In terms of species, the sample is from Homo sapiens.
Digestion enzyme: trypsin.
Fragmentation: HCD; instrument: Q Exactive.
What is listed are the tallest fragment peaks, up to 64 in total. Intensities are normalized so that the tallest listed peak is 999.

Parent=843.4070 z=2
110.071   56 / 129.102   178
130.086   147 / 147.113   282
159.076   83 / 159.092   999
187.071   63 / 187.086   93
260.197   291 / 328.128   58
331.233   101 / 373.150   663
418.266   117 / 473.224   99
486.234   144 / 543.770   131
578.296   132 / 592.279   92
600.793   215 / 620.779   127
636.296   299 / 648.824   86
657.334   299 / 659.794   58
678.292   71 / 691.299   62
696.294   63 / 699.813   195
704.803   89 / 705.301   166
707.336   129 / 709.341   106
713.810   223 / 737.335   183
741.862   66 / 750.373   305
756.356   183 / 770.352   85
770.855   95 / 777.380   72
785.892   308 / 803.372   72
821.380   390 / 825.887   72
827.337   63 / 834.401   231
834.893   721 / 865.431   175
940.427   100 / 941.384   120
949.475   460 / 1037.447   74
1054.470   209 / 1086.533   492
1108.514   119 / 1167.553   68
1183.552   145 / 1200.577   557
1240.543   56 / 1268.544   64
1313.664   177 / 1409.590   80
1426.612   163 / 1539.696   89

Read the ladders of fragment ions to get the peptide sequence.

Precursor m/z 843.4070 at 2+ works out to 1684.799 Da neutral mass.

Take water plus a proton (19.018) as the start and read the y series from the C-terminus:
y1 147.113: +128.095 = K
y2 260.197: +113.084 = L/I
y3 331.233: +71.036 = A
y4 418.266: +87.033 = S
y5 578.296: +160.030 = C(+57.02)
y6 707.336: +129.040 = E
y7 821.380: +114.044 = N
y8 949.475: +128.095 = K
y9 1086.533: +137.058 = H
y10 1200.577: +114.044 = N
y11 1313.664: +113.087 = L/I
Remaining mass between the last y ion and MH+: 372.14 = a mass that would fit W + W

Here is the b series, read from the N-terminus and starting from a proton (1.007):
b ion 187.071: +186.064 = maybe W, or A + D, or E + G; order not shown
b ion 373.150: +186.079 = W
b ion 486.234: +113.084 = L/I
b ion 737.335: +251.101 = maybe H + N; order not shown
b ion 865.431: +128.096 = K
b ion 1108.514: +243.083 = maybe D + Q, or E + N, or G + W; order not shown
b ion 1268.544: +160.030 = C(+57.02)
b ion 1426.612: +158.068 = maybe A + S, or G + T; order not shown
b ion 1539.696: +113.084 = L/I
Subtracting water and the last b ion from MH+: 128.10 = K

Result: (186.064 Da)WLNHKNEC(cam)SALK, incomplete where a mass is shown. Mass does not tell L from I, so L stands for either.

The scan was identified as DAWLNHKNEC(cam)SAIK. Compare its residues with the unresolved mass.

The gap of 186.064 is DA, calculated 186.064.
Total: 1684.799 Da calculated, 1684.799 Da from the precursor.

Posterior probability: 0.99
Assigned peaks: immonium H = 110.07 | y1-H2O = 129.10 | y1-NH3 = 130.09 | y1 = 147.11 | a2 = 159.08 | immonium W = 159.09 | b2 = 187.07 | y2 = 260.20 | y3 = 331.23 | b3 = 373.15 | y4 = 418.27 | b4 = 486.23 | y9²⁺ = 543.77 | y5 = 578.30 | y10-NH3²⁺ = 592.28 | y10²⁺ = 600.79 | y11-NH3²⁺ = 648.82 | y11²⁺ = 657.33 | b11²⁺ = 678.29 | b12-H2O²⁺ = 704.80 | b12-NH3²⁺ = 705.30 | y6 = 707.34 | a6 = 709.34 | b12²⁺ = 713.81 | b6 = 737.34 | y12-NH3²⁺ = 741.86 | y12²⁺ = 750.37 | b13²⁺ = 770.35 | b13²⁺ isotope = 770.86 | y13-NH3²⁺ = 777.38 | y13²⁺ = 785.89 | y7-H2O = 803.37 | y7 = 821.38 | prec-H2O²⁺ = 834.40 | prec-NH3²⁺ = 834.89 | b7 = 865.43 | y8 = 949.48 | y9 = 1086.53 | b9 = 1108.51 | y10-NH3 = 1183.55 | y10 = 1200.58 | a10 = 1240.54 | b10 = 1268.54 | y11 = 1313.66 | b12-NH3 = 1409.59 | b12 = 1426.61 | b13 = 1539.70